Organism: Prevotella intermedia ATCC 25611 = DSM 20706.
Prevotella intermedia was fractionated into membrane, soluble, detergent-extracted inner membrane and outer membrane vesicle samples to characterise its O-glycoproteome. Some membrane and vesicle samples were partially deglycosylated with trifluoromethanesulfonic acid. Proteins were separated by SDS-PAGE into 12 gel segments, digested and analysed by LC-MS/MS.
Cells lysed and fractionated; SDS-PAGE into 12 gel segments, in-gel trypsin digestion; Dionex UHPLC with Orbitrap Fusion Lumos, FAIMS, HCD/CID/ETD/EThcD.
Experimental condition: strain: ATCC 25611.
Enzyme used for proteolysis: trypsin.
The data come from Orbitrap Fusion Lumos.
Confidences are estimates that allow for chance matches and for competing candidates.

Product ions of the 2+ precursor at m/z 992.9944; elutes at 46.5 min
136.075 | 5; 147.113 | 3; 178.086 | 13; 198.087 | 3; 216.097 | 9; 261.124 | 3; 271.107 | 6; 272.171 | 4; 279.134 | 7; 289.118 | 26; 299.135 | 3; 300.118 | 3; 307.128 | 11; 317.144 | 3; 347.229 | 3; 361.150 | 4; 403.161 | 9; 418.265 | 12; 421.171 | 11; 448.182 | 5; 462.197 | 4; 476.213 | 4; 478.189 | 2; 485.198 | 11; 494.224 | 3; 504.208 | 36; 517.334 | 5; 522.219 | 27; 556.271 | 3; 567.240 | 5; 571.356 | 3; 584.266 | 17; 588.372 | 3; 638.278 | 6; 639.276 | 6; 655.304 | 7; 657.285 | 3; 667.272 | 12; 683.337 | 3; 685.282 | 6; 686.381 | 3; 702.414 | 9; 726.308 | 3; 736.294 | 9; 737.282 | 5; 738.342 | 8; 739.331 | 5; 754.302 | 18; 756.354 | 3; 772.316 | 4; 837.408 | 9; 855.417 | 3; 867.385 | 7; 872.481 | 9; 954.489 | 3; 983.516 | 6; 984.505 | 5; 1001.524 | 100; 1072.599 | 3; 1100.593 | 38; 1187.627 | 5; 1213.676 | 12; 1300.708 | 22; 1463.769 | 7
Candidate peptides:
1) (+42.01)-YTNTYSIVPSDNAVATVK (0.90)
PTMs: acetylation on the N-terminus
Theoretical neutral mass: 1983.9789 Da
Mass error: -2.4 ppm
Matched intensity: 78%
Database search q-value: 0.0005
Protein's organism: Prevotella intermedia
Residues the ladder does not order: Y1-T2, P9-D11, T16-V17
Marked peaks:
  1001.524 y10
  1100.593 y11
  504.208 b4-H2O
  522.219 b4
  289.118 b2-H2O
  1300.708 y13
  754.302 b6-H2O
  584.266 int. PSDNAV
  178.086 a1
  1213.676 y12
  667.272 b5-H2O
  418.265 y4
  421.171 b3
  307.128 b2
  485.198 int. PSDNA
  403.161 b3-H2O
  216.097 int. TN
  702.414 y7
  1463.769 y14
  279.134 a2
  867.385 b7-H2O
  983.516 y10-H2O
  685.282 b5
  984.505 y10-NH3
  517.334 y5
  136.075 Y immonium
  772.316 b6
  299.135 int. TNT-H2O
  494.224 a4
  347.229 y3
  147.113 y1
  317.144 int. TNT
  657.285 a5
  588.372 y6
  198.087 int. TN-H2O
  300.118 int. PSD